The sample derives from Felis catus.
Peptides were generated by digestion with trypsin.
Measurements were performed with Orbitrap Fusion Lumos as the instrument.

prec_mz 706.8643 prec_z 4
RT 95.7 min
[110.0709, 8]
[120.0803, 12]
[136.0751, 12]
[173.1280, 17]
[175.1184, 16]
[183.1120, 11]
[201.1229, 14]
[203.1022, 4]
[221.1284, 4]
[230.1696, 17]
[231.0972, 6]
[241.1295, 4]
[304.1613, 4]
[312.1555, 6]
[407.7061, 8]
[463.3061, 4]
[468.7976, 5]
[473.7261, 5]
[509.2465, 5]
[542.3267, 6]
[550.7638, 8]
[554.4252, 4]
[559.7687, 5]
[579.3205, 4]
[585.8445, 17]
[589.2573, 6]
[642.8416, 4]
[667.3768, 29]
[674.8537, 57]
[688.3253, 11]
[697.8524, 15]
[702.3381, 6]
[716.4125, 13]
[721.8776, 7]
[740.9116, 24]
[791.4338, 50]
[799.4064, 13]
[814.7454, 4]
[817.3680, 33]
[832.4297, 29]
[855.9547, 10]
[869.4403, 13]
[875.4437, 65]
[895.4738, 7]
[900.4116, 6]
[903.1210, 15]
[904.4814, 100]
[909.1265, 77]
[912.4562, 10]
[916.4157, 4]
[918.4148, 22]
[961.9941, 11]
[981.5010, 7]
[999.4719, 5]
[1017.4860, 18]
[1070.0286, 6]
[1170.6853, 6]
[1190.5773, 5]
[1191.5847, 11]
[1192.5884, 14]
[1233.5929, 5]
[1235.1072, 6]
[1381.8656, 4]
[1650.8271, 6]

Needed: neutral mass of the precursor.
The expression (m/z − 1.00728) × 4 evaluates to 2823.428 Da.

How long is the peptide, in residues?
Length: 21 residues.

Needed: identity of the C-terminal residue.
It is arginine (R).

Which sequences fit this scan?
VTEVTRTDDPETFYSFK[TMT6plex]YQIR 99%

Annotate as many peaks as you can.
175.1184 -> y1, 579.3205 -> y4, 468.7976 -> y5^2, 542.3267 -> y6^2, 1170.6853 -> y7, 585.8445 -> y7^2, 667.3768 -> y8^2, 740.9116 -> y9^2, 791.4338 -> y10^2, 855.9547 -> y11^2, 904.4814 -> y12^2, 961.9941 -> y13^2, 1070.0286 -> y15^2, 799.4064 -> y17^3, 832.4297 -> y18^3, 875.4437 -> y19^3, 909.1265 -> y20^3, 201.1229 -> b2, 1017.4860 -> b9, 509.2465 -> b9^2, 895.4738 -> y12-H2O^2, 183.1120 -> b2-H2O, 312.1555 -> b3-H2O, 999.4719 -> b9-H2O, 173.1280 -> a2, 203.1022 -> int. TE-CO, 231.0972 -> int. TE, 120.0803 -> Imm-F, 136.0751 -> Imm-Y, 230.1696 -> whole tag

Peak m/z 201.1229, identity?
m/z 201.1229 is labelled b2, which refers to the first 2 residues (VT), charge 1+.

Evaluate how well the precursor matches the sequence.
The error is 0.0 ppm, given a calculated m/z of 706.8643.

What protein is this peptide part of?
Cystatin kininogen-type domain-containing protein (KNG1, A0ABI7ZEX4), residues 59 to 79.